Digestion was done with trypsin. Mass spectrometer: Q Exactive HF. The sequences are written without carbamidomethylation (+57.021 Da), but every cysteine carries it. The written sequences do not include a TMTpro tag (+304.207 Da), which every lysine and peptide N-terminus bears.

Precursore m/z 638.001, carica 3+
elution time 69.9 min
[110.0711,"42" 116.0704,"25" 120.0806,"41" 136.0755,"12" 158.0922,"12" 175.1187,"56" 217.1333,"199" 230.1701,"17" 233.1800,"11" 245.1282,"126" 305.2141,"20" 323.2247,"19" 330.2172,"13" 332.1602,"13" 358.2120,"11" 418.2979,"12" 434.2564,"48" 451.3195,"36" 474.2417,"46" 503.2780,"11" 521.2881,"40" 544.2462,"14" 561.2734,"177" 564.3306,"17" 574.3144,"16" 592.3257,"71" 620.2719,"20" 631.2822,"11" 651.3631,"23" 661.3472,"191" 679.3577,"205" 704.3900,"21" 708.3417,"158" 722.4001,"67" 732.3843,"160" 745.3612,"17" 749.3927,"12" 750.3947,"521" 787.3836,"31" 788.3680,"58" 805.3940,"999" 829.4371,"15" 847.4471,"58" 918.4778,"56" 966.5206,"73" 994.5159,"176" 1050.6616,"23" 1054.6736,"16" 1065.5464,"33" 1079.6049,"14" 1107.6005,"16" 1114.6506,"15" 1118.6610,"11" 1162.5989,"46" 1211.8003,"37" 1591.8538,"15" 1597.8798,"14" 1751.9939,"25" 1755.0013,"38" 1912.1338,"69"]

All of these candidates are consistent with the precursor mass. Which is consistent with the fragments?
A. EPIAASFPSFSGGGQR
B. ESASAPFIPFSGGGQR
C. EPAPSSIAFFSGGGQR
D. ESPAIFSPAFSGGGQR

The answer is B.

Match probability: 99%
Annotation: {"805.3940": "y8", "750.3947": "b5", "679.3577": "b4", "217.1333": "int PF-CO", "661.3472": "b4-H2O", "561.2734": "y6", "994.5159": "b7", "732.3843": "b5-H2O", "708.3417": "y7", "245.1282": "int PF", "966.5206": "a7", "592.3257": "b3", "722.4001": "a5", "847.4471": "b6", "788.3680": "y8-NH3", "175.1187": "y1", "918.4778": "y9", "434.2564": "b1", "1162.5989": "y11", "474.2417": "y5", "120.0806": "imm F", "521.2881": "b2", "1065.5464": "y10", "787.3836": "y8-H2O", "651.3631": "a4", "305.2141": "whole tag", "564.3306": "a3", "574.3144": "b3-H2O", "1107.6005": "b8", "829.4371": "b6-H2O", "544.2462": "y6-NH3", "1079.6049": "a8", "332.1602": "int PFS", "158.0922": "y1-NH3", "503.2780": "b2-H2O", "358.2120": "int PFI"}